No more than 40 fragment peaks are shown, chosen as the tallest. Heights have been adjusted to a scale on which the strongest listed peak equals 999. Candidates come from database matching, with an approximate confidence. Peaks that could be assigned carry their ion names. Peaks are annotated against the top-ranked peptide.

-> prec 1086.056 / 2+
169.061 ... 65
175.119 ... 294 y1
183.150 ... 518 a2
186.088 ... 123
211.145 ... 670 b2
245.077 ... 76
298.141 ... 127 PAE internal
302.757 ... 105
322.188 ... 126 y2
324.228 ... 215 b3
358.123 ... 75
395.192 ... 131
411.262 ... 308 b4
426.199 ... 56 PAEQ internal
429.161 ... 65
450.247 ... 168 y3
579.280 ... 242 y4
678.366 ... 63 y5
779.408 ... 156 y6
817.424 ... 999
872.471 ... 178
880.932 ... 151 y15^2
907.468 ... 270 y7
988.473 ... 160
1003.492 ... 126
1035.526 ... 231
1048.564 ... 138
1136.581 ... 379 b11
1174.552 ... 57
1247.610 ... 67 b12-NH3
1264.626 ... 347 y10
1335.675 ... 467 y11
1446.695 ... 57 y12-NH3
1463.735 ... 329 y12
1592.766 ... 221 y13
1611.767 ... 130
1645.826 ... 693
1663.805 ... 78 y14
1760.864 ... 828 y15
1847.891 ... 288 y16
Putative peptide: PLLSPAEQAQTQQTVEQFR, 0.98
Modifications: none | Calculated mass: 2170.1018 Da | Share of listed intensity explained: 66% | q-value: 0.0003 | Protein: Carnitine palmitoyltransferase 2 (CPT2, Q9VZW7) | Protein positions: 66-84 | Neutral mass: 2170.097 Da

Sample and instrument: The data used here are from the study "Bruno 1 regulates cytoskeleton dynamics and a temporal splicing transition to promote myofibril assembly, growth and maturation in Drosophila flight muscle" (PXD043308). The biological material was derived from Drosophila melanogaster. The sample: material: flight muscle. The protein sample was treated with trypsin for digestion. Run on Q Exactive HF, fragmented with HCD.